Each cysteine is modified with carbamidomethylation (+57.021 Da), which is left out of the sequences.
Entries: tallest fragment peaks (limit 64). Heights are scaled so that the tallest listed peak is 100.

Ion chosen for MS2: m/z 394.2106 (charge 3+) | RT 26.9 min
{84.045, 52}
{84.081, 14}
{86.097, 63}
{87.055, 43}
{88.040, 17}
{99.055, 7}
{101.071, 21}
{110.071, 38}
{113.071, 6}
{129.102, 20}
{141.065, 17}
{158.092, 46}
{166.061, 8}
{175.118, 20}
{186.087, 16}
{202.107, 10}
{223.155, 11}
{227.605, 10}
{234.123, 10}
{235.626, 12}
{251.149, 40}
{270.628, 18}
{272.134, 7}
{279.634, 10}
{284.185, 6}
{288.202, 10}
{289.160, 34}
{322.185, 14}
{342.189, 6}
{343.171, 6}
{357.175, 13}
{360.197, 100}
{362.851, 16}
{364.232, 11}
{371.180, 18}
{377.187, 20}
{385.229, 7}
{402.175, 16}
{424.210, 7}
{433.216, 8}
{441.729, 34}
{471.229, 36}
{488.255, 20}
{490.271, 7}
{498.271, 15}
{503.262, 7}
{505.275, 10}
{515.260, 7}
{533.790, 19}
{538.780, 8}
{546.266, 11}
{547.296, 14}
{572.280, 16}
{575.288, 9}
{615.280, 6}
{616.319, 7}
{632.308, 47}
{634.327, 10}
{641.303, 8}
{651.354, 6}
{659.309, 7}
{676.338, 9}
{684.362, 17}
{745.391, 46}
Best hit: NALHLGSQANR (99%)
PTMs: none | Formula: C48H81N19O16 | Error: -0.8 ppm | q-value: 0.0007 | Protein: Glucose-6-phosphate 1-dehydrogenase (G6PD, P11413) | Position in protein: 126-136 | Organism: Homo sapiens | Cleavage: one end was not made by the enzyme | Order not shown by the fragments: none
Fragment matches:
| m/z | ion |
|---|---|
| 360.197 | y3 |
| 86.097 | immonium L/I |
| 84.045 | immonium Q-NH3 |
| 632.308 | y6 |
| 745.391 | y7 |
| 158.092 | a2 |
| 87.055 | a1 |
| 251.149 | int. LH |
| 110.071 | immonium H |
| 471.229 | y4-NH3 |
| 441.729 | y8^2 |
| 289.160 | y2 |
| 101.071 | immonium Q |
| 488.255 | y4 |
| 175.118 | y1 |
| 533.790 | y10^2 |
| 186.087 | b2 |
| 498.271 | y9^2 |
| 322.185 | int. ALH |
| 223.155 | int. LH-CO |
| 364.232 | int. LHL |
| 279.634 | y5-NH3^2 |
| 676.338 | b7-NH3 |
| 575.288 | y5 |
| 433.216 | y8-NH3^2 |
| 272.134 | y2-NH3 |
| 342.189 | y3-H2O |
| 615.280 | y6-NH3 |
| 343.171 | y3-NH3 |

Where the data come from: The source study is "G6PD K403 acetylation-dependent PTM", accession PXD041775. The material is from Homo sapiens. Sample details: strain: HEK293T; material: immunoprecipitated Flag-tagged G6PD (gel band); extract: anti-Flag immunoprecipitation, in-gel tryptic digest. Protease for the digest: trypsin. Recorded with HCD fragmentation (instrument: Q Exactive).